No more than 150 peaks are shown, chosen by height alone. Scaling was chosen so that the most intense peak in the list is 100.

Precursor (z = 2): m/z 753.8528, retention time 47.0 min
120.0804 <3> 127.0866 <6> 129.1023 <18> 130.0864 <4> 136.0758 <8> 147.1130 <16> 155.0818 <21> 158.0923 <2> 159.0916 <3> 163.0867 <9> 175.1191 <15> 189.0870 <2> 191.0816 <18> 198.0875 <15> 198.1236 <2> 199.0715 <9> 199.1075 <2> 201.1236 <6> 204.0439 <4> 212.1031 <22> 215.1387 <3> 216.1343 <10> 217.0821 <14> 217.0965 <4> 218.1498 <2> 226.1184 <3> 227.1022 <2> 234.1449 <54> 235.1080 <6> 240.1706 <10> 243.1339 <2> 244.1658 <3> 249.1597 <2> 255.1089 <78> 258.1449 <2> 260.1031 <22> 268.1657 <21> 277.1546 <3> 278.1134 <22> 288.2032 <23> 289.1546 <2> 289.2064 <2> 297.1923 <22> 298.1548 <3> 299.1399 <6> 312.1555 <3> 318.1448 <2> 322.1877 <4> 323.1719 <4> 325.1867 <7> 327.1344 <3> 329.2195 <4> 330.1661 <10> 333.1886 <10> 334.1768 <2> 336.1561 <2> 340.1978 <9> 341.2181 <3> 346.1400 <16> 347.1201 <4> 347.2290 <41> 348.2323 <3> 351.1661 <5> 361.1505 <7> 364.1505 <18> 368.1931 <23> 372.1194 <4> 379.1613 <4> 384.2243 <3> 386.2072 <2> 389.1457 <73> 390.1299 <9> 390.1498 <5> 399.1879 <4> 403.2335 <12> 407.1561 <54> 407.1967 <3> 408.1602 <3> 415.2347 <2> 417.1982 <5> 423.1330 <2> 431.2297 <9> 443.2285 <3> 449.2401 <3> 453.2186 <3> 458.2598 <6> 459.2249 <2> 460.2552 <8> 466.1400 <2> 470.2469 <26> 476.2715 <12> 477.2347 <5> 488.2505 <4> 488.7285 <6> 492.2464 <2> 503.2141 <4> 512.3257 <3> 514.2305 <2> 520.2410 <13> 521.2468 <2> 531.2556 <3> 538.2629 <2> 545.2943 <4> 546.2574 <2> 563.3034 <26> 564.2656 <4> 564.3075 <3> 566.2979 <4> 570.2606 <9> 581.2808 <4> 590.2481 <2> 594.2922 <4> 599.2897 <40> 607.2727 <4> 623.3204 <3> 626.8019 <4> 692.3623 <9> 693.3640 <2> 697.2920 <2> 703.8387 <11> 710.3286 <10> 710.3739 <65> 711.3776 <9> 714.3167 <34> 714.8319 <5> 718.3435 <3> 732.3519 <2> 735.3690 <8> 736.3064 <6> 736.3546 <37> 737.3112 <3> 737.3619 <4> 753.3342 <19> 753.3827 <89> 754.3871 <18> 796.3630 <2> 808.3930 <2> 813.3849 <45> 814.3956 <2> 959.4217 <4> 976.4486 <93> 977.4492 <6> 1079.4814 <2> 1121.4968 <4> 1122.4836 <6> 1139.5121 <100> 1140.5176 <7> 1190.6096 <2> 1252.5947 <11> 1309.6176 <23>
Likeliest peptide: [+43.0058]-GPGLYYVDEHGTR (confidence 0.99)
Precursor error: +0.8 ppm; Share of listed intensity explained: 37%; Protein match: Proteasome subunit beta type-8 (PSMB8, P28062); Neutral mass: 1505.691 Da
Labelled peaks: 136.0758: imm Y, 158.0923: y1-NH3, 175.1191: y1, 198.0875: b2, 255.1089: b3, 268.1657: int(PGL), 333.1886: y3, 334.1768: int(GLY), 340.1978: a4, 368.1931: b4, 407.1967: y7 2+, 431.2297: int(PGLY), 453.2186: y4-NH3, 470.2469: y4, 488.7285: y8 2+, 531.2556: b5, 570.2606: y9 2+, 581.2808: y5-H2O, 594.2922: int(PGLYY), 599.2897: y5, 607.2727: b11-H2O 2+, 626.8019: y10 2+, 693.3640: int(PGLYYV), 697.2920: y6-NH3, 703.8387: y12 2+, 714.3167: y6, 796.3630: y7-NH3, 813.3849: y7, 814.3956: y7 isotope, 959.4217: y8-NH3, 976.4486: y8, 977.4492: y8 isotope, 1121.4968: y9-H2O, 1122.4836: y9-NH3, 1139.5121: y9, 1140.5176: y9 isotope, 1252.5947: y10, 1309.6176: y11

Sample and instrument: Derived from Homo sapiens. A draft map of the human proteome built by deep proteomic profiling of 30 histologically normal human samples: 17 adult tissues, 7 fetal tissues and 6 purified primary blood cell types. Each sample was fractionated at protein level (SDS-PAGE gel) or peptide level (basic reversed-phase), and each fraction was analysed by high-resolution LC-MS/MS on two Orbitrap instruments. Conditions of this sample: clinical group: histologically normal; time: adult; material: CD4+ T cells; extract: basic reversed-phase peptide fractionation; method: basic reversed-phase fractionation, LTQ Orbitrap Elite; fraction: 17. The digesting enzyme was trypsin. Fragmentation = HCD.